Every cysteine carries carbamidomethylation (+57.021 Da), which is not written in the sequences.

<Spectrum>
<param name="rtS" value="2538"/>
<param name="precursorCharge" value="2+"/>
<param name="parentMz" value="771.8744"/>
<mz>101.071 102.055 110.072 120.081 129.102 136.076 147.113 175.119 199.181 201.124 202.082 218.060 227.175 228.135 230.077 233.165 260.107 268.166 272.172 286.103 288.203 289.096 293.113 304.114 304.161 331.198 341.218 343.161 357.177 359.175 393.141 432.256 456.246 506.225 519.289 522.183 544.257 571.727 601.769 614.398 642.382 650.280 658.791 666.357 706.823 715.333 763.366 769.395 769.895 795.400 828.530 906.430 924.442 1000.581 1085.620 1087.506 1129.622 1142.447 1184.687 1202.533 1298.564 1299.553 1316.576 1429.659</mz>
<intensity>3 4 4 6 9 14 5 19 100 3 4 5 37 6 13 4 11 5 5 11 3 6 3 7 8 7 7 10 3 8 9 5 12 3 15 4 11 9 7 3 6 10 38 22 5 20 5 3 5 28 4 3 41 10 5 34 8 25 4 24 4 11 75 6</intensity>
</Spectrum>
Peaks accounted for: y1+ = 175.12, y2+ = 304.16, y3+ = 432.26, y4+ = 519.29, y5+ = 666.36, y6+ = 795.40, y7+ = 924.44, y8+ = 1087.51, y8++ = 544.26, y9+ = 1202.53, y9++ = 601.77, y10+ = 1316.58, y10++ = 658.79, y11+ = 1429.66, y11++ = 715.33, b2+ = 227.18, b3+ = 341.22, b4+ = 456.25, y7-H2O+ = 906.43, y10-H2O+ = 1298.56, y10-NH3+ = 1299.55, y10-NH3++ = 650.28, y11-NH3++ = 706.82, a2+ = 199.18, prec-NH3++ = 763.37, internal ND-CO = 202.08, internal IN = 228.14, internal ND = 230.08, internal YE = 293.11, internal IND = 343.16, internal NDY = 393.14, internal INDY = 506.23, internal NDYE = 522.18, Imm-E = 102.06, Imm-F = 120.08, Imm-Y = 136.08
ID: IINDYEEFSKER
ID confidence: almost certain
Not ruled out: none in contention
Modifications: none; Elemental formula: C68H103N17O24; Theoretical neutral mass: 1541.7362 Da; Error: -1.3 ppm; Bond coverage: 11 of 11; From protein: Caspase-8 (CASP8, Q14790); Position in protein: 174-185; Species: Homo sapiens; Order taken from the database: none

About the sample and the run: Sample: Homo sapiens. Experimental condition: material: bladder tissue; method: LC-MS/MS, Q Exactive HF. Peptides were generated by digestion with trypsin. The method of fragmentation was HCD.